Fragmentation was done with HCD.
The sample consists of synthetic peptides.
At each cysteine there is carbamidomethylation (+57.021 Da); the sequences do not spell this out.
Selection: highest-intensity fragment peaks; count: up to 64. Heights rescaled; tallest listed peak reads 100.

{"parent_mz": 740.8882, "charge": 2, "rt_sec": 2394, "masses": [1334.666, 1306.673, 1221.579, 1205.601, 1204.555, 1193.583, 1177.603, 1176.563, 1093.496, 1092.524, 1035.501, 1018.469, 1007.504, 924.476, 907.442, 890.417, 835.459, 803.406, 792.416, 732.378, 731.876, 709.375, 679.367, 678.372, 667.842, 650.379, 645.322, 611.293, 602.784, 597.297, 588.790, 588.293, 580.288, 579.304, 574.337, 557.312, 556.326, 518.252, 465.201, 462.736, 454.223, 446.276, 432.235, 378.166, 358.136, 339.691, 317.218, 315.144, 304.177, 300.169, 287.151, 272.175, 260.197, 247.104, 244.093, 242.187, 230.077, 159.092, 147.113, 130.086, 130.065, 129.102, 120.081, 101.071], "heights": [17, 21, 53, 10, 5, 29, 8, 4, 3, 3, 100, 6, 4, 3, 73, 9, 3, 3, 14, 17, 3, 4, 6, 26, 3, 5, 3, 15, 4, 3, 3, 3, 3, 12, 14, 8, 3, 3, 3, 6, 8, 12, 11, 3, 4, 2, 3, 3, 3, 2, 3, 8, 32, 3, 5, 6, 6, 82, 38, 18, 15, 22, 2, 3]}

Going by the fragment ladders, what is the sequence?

A precursor at m/z 740.8882 with charge 2+ means a neutral mass of 1479.762 Da.

Reading the y ions from the C-terminus, with water plus a proton (19.018) as the start:
y1 147.113: +128.095 = K
y2 260.197: +113.084 = L/I
y3 446.276: +186.079 = W
y4 574.337: +128.061 = Q
y6 803.406: +229.069 = a gap that fits D + N (order open)
y? 1177.603: +374.197 = a stretch that the mass alone does not identify
Delta mass, final y ion to intact peptide (MH+): 303.17 = a gap that fits F + R (order open)

From a start of one proton (1.007), the b ions read from the N-terminal end:
b2 304.177: +303.170 = a gap that fits F + R (order open)
b3 432.235: +128.058 = Q
b4 579.304: +147.069 = F
b5 678.372: +99.068 = V
b6 792.416: +114.044 = N
b7 907.442: +115.026 = D
b8 1035.501: +128.059 = Q
b9 1221.579: +186.078 = W
b10 1334.666: +113.087 = L/I
The last b ion falls 128.09 short of MH+ minus water, which corresponds to K

The steps fix [303.170]QFVNDQWLK, where a mass stands for residues that they leave open. L stands for leucine or isoleucine, which have the same mass.

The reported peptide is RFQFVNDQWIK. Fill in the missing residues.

RF accounts for the 303.170 gap (calc. 303.170).
Peptide mass: 1479.762 Da (calculated).

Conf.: 99%
Peak assignments:
101.071,Q immonium
120.081,F immonium
129.102,y1-H2O
130.086,y1-NH3
147.113,y1
159.092,W immonium
230.077,internal ND
242.187,y2-H2O
244.093,internal DQ
260.197,y2
272.175,internal WI-CO
287.151,b2-NH3
300.169,internal WI
304.177,b2
315.144,internal QW
339.691,b5(2+)
358.136,internal NDQ
432.235,b3
446.276,y3
454.223,b7(2+)
518.252,b8(2+)
556.326,y4-H2O
557.312,y4-NH3
574.337,y4
579.304,b4
602.784,b9-NH3(2+)
611.293,b9(2+)
650.379,a5
667.842,b10(2+)
678.372,b5
732.378,prec-NH3(2+)
792.416,b6
803.406,y6
890.417,b7-NH3
907.442,b7
1007.504,a8
1018.469,b8-NH3
1035.501,b8
1177.603,y9
1193.583,a9
1204.555,b9-NH3
1221.579,b9
1306.673,a10
1334.666,b10